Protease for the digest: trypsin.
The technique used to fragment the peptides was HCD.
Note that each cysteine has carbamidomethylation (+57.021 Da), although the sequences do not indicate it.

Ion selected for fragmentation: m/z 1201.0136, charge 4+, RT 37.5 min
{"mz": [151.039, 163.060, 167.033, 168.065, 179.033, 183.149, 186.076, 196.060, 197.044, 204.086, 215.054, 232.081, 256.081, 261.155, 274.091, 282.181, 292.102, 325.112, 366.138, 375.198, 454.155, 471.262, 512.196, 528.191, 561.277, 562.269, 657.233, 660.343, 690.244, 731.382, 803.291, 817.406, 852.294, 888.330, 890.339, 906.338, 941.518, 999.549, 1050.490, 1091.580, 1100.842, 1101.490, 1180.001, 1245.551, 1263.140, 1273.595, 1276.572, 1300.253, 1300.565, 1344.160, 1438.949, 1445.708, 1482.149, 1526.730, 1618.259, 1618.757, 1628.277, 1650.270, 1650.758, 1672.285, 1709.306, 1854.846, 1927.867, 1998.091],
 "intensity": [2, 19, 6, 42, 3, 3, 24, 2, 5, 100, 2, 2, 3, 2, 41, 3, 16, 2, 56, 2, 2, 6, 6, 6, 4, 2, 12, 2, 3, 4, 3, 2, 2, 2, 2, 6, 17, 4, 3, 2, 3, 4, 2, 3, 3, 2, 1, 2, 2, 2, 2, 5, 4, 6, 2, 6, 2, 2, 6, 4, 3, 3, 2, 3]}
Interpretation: unidentified
Neutral mass: 4800.025 Da